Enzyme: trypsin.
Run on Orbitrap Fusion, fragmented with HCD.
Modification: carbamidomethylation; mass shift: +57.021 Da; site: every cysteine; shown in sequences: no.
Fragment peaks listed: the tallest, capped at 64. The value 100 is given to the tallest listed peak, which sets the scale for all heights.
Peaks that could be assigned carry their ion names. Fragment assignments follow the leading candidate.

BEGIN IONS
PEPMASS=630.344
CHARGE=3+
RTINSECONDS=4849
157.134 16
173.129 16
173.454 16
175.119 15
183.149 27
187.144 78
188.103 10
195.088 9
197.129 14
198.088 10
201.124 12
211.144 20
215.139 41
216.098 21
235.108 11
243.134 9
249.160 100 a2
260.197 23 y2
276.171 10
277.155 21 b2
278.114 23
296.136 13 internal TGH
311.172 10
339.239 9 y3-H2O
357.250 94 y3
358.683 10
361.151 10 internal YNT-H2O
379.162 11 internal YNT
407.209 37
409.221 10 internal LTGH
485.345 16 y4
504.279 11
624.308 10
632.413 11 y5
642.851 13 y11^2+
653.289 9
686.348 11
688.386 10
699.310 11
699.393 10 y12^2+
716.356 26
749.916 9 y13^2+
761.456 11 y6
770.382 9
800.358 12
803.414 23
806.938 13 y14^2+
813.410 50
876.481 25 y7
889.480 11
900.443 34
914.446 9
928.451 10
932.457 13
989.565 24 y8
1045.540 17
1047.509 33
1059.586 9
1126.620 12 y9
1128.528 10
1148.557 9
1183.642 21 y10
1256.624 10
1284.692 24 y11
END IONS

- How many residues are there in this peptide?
  16 residues.

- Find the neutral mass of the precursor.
  The value is 1888.010 Da, the product of (m/z − 1.00728) and 3.

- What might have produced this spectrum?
  IYNTLTGHLDEFKPLK
P(correct): 99%

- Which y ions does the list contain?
  y2, y3, y4, y5, y6, y7, y8, y9, y10, y11, y12, y13 and y14.

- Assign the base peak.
  m/z 249.160 = a2; the first 2 residues (IY), charge 1+, minus CO.